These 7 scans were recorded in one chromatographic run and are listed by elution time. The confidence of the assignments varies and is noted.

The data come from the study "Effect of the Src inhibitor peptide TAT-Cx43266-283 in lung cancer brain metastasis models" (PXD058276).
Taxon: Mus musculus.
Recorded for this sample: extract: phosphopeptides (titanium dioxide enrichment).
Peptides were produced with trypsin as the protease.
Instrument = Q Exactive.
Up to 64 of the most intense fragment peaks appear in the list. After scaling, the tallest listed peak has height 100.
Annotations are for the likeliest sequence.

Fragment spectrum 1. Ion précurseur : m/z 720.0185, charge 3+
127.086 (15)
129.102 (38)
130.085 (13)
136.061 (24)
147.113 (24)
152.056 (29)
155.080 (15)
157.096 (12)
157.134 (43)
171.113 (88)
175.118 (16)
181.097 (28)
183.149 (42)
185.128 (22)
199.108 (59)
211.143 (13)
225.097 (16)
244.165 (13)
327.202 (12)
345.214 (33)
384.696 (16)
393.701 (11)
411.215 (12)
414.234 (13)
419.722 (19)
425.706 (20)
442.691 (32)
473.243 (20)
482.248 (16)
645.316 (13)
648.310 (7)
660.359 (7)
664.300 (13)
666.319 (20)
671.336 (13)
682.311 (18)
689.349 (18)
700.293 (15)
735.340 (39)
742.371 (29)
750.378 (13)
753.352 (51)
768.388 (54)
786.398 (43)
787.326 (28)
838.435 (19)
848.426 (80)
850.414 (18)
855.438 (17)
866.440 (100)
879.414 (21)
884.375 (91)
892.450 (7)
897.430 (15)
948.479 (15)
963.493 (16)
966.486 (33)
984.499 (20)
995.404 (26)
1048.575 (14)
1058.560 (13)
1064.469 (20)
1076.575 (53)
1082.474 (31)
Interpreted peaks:
m/z 866.440: b8+
m/z 884.375: y8+
m/z 171.113: PT-CO internal
m/z 848.426: b8-H2O+
m/z 199.108: PT internal
m/z 1076.575: b10+
m/z 753.352: b7+
m/z 157.134: a2+
m/z 786.398: y8-H3PO4+
m/z 183.149: LP-CO internal
m/z 735.340: b7-H2O+
m/z 129.102: y1-H2O+
m/z 345.214: y3+
m/z 442.691: y8++
m/z 1082.474: y10+
m/z 787.326: y7+
m/z 181.097: PT-H2O internal
m/z 147.113: y1+
m/z 185.128: b2+
m/z 1064.469: y10-H2O+
m/z 473.243: b9-H2O++
m/z 984.499: y10-H3PO4+
m/z 666.319: b6+
m/z 689.349: y7-H3PO4+
m/z 963.493: b9+
m/z 482.248: b9++
m/z 225.097: SH internal
m/z 700.293: y6+
m/z 1048.575: a10+
m/z 414.234: y4-H3PO4+
m/z 1058.560: b10-H2O+
m/z 211.143: LP internal
m/z 130.085: y1-NH3+
m/z 327.202: y3-H2O+
m/z 393.701: y8-H3PO4++
m/z 648.310: b6-H2O+
Candidate sequences:
* ALEQSHSLPLPTPSSTS[Phospho]PTK (0.95)
Mods: phosphorylation on S17 | Bonds covered: 11 of 19 | Protein's organism: Mus musculus

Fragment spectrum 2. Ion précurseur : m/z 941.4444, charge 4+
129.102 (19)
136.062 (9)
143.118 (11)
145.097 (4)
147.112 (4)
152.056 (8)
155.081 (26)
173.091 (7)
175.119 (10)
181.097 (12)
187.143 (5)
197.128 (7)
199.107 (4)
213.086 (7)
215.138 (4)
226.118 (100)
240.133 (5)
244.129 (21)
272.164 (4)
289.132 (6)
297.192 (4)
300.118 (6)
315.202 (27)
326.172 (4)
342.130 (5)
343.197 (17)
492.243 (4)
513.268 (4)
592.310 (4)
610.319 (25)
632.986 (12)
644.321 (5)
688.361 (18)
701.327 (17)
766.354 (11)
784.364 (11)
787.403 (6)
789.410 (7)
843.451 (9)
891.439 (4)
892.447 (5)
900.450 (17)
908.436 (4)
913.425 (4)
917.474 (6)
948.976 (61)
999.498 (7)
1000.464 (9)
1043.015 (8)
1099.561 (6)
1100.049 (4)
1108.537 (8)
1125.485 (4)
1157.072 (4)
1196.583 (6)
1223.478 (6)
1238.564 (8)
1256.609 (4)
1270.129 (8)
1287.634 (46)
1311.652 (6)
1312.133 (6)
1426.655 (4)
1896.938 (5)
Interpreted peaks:
m/z 226.118: b3-H2O+
m/z 948.976: y17++
m/z 1287.634: y11+
m/z 315.202: a4+
m/z 155.081: b2-H2O+
m/z 610.319: PPEGTK internal
m/z 244.129: b3+
m/z 688.361: y6+
m/z 701.327: PDSLC[Carbamidomethyl]K internal
m/z 900.450: y16++
m/z 343.197: b4+
m/z 181.097: TP-H2O internal
m/z 632.986: y17+++
m/z 175.119: y1+
m/z 1238.564: b23++
m/z 1270.129: y23++
m/z 1043.015: y19++
m/z 999.498: y18++
m/z 173.091: b2+
m/z 789.410: y7+
m/z 213.086: PD internal
m/z 197.128: VP internal
m/z 1099.561: y20++
m/z 289.132: C[Carbamidomethyl]K internal
m/z 917.474: y8+
m/z 300.118: PDS internal
m/z 787.403: y14++
m/z 1896.938: y17+
m/z 342.130: PED internal
m/z 644.321: y11++
m/z 492.243: y4+
m/z 145.097: a2+
m/z 199.107: TP internal
m/z 1157.072: y21++
m/z 891.439: y16-H2O++
m/z 513.268: PEGTK internal
Candidate sequences:
* ATAVPDSLC[Carbamidomethyl]KT[Phospho]PEDISTPPEGTKPC[Carbamidomethyl]LQTPVTSER (0.75)
* ATAVPDS[Phospho]LC[Carbamidomethyl]KTPEDISTPPEGTKPC[Carbamidomethyl]LQTPVTSER (0.25)
The doubt is over which residue is modified.
Protein's organism: Mus musculus

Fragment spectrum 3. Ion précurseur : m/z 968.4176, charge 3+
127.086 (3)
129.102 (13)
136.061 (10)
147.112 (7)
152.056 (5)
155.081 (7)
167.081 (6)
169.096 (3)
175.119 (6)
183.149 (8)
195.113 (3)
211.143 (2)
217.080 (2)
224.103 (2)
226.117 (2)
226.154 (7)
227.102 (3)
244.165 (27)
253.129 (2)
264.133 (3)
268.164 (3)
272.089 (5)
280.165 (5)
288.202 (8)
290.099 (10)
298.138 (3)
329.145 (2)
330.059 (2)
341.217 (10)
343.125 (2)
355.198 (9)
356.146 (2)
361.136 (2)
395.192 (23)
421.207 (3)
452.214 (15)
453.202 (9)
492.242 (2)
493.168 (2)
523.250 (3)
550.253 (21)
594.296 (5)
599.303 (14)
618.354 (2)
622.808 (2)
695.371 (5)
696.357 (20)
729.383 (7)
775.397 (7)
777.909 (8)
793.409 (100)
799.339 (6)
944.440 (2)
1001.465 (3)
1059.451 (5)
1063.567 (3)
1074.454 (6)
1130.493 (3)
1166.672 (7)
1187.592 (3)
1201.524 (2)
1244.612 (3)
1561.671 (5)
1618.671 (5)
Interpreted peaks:
m/z 793.409: y7+
m/z 244.165: y2+
m/z 550.253: PPPEE internal
m/z 696.357: y6+
m/z 599.303: y5+
m/z 129.102: y1-H2O+
m/z 290.099: b3+
m/z 355.198: y3-H2O+
m/z 453.202: PPEE internal
m/z 183.149: PL-CO internal
m/z 155.081: GP internal
m/z 147.112: y1+
m/z 226.154: y2-H2O+
m/z 775.397: y7-H2O+
m/z 799.339: b8+
m/z 1074.454: b10+
m/z 1561.671: b15+
m/z 1618.671: b16+
m/z 594.296: y11-H3PO4++
m/z 272.089: b3-H2O+
m/z 1187.592: y11-H3PO4+
m/z 169.096: AP internal
m/z 195.113: PP internal
m/z 421.207: PPPE internal
m/z 227.102: PE internal
m/z 127.086: GP-CO internal
m/z 268.164: GPL internal
m/z 1244.612: y12-H3PO4+
m/z 329.145: EAAG internal
m/z 217.080: SE internal
m/z 493.168: PLS[Phospho]D internal
m/z 622.808: y12-H3PO4++
m/z 226.117: AGP internal
m/z 343.125: b4-H2O+
m/z 211.143: PL internal
m/z 356.146: PEE internal
m/z 361.136: b4+
Candidate sequences:
* SSDAPFGHQFSEEAAGPLS[Phospho]DPPPEEPK (0.90)
Mods: phosphorylation on S19 | Bonds covered: 11 of 26 | Protein's organism: Mus musculus

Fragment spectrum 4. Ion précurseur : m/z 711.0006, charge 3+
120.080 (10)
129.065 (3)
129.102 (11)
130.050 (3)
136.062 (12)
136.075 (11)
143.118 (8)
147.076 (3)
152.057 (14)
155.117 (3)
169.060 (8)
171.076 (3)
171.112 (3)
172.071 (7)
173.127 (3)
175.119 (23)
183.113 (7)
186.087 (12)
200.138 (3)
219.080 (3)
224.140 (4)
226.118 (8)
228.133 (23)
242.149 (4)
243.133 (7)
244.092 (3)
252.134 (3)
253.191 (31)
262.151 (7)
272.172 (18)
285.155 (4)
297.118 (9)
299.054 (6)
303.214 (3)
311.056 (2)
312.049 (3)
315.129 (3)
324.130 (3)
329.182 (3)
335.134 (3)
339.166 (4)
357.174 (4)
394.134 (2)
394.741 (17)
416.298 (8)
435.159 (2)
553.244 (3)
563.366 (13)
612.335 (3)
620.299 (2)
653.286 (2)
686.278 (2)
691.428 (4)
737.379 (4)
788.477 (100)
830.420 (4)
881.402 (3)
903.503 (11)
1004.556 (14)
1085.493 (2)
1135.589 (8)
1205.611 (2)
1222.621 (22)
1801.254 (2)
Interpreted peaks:
m/z 788.477: y6+
m/z 175.119: y1+
m/z 228.133: b3+
m/z 1222.621: y10+
m/z 394.741: y6++
m/z 1004.556: y8+
m/z 563.366: y4+
m/z 186.087: GQ internal
m/z 903.503: y7+
m/z 120.080: Imm-F
m/z 297.118: EGQ-H2O internal
m/z 1135.589: y9+
m/z 143.118: GL-CO internal
m/z 416.298: y3+
m/z 226.118: PQ internal
m/z 243.133: LE internal
m/z 357.174: b4+
m/z 339.166: b4-H2O+
m/z 691.428: y5+
m/z 200.138: a3+
m/z 329.182: a4+
m/z 171.112: GL internal
m/z 303.214: y2+
m/z 219.080: SM internal
m/z 315.129: EGQ internal
m/z 1205.611: y10-NH3+
Candidate sequences:
* GGLEGQS[Phospho]SISMTDPQFLKR (0.70)
* GGLEGQSS[Phospho]ISMTDPQFLKR (0.25)
The doubt is over which residue is modified.
Protein's organism: Mus musculus

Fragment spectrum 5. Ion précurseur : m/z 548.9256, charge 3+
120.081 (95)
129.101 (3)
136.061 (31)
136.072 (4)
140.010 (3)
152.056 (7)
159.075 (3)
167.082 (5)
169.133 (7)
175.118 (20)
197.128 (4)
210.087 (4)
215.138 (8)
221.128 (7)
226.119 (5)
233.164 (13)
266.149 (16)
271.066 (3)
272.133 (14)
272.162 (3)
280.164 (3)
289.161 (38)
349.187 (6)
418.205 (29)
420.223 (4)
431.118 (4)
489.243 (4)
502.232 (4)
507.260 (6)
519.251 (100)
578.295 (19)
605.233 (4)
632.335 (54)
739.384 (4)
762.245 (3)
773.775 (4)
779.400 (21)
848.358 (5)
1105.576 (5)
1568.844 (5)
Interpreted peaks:
m/z 519.251: y4+
m/z 120.081: Imm-F
m/z 632.335: y5+
m/z 289.161: y2+
m/z 418.205: y3+
m/z 779.400: y6+
m/z 175.118: y1+
m/z 272.133: y2-NH3+
m/z 215.138: IT internal
m/z 169.133: PV-CO internal
m/z 848.358: b9-H2O+
m/z 197.128: PV internal
m/z 502.232: y4-NH3+
m/z 605.233: b6-H2O+
m/z 159.075: b2+
m/z 272.162: VTA internal
Candidate sequences:
* ASS[Phospho]PVTAATFITENR (0.80)
* ASSPVT[Phospho]AATFITENR (0.15)
The doubt is over which residue is modified.
Protein's organism: Mus musculus

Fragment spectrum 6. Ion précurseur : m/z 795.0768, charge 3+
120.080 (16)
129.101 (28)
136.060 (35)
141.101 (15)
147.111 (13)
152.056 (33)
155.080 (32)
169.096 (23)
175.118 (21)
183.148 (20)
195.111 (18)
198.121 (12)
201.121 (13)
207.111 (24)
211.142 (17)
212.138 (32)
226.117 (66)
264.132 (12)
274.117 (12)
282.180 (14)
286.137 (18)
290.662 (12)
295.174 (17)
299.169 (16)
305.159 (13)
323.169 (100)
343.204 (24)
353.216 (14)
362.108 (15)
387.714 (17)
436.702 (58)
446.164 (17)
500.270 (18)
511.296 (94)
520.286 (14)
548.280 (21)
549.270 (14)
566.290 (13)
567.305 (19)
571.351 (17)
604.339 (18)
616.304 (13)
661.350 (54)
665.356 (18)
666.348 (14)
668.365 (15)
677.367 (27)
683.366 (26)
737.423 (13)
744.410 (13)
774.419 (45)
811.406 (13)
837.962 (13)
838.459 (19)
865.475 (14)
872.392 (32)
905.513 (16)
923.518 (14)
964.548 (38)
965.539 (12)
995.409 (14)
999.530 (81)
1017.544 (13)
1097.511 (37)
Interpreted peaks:
m/z 323.169: PPQ internal
m/z 511.296: y5+
m/z 999.530: y11-H3PO4+
m/z 226.117: PQ internal
m/z 436.702: y8++
m/z 661.350: y14-H3PO4++
m/z 774.419: y8-H3PO4+
m/z 964.548: b10+
m/z 1097.511: y11+
m/z 155.080: PG internal
m/z 872.392: y8+
m/z 677.367: y7-H3PO4+
m/z 683.366: b7+
m/z 343.204: y3+
m/z 169.096: AP internal
m/z 175.118: y1+
m/z 548.280: PPQPGA internal
m/z 183.148: PL-CO internal
m/z 500.270: y11-H3PO4++
m/z 604.339: PLAPPQ internal
m/z 195.111: PP internal
m/z 665.356: b7-H2O+
m/z 286.137: b3+
m/z 211.142: PL internal
m/z 387.714: y8-H3PO4++
m/z 299.169: LGQ internal
m/z 141.101: AP-CO internal
m/z 362.108: PPS[Phospho] internal
m/z 666.348: b7-NH3+
m/z 282.180: PLA internal
m/z 566.290: b6-H2O+
m/z 198.121: PQ-CO internal
m/z 290.662: y6-H3PO4++
Candidate sequences:
* EGVLGQVPLAPPQPGAPPS[Phospho]PAPAR (0.90)
Mods: phosphorylation on S19 | Bonds covered: 8 of 23 | Protein's organism: Mus musculus

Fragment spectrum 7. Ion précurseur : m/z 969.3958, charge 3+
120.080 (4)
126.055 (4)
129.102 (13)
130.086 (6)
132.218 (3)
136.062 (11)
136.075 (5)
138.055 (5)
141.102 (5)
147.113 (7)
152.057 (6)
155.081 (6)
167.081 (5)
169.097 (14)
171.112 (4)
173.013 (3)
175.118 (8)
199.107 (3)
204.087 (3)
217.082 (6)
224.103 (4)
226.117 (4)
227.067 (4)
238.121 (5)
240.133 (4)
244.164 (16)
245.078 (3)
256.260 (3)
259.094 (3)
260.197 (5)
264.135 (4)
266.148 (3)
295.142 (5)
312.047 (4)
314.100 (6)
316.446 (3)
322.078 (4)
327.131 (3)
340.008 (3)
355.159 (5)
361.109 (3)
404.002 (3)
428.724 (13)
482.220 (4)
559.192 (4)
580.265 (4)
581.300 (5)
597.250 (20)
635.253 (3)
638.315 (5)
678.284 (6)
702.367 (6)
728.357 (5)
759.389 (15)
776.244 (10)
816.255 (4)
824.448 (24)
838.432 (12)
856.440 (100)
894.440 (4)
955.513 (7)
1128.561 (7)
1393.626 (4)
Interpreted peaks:
m/z 856.440: y8+
m/z 597.250: PGPTED internal
m/z 759.389: y7+
m/z 129.102: y1-H2O+
m/z 428.724: y8++
m/z 838.432: y8-H2O+
m/z 955.513: y9+
m/z 147.113: y1+
m/z 130.086: y1-NH3+
m/z 702.367: y6+
m/z 260.197: y2+
m/z 355.159: PEQ internal
Candidate sequences:
* ASNS[Phospho]PEQSSC[Carbamidomethyl]LEGLDS[Phospho]EVPGPTEDLK (0.25)
* ASNS[Phospho]PEQS[Phospho]SC[Carbamidomethyl]LEGLDSEVPGPTEDLK (0.05)
* ASNS[Phospho]PEQSS[Phospho]C[Carbamidomethyl]LEGLDSEVPGPTEDLK (0.05)
* AS[Phospho]NSPEQSSC[Carbamidomethyl]LEGLDS[Phospho]EVPGPTEDLK (0.05)
* another sequence or form (0.60)
The doubt is over which residue is modified.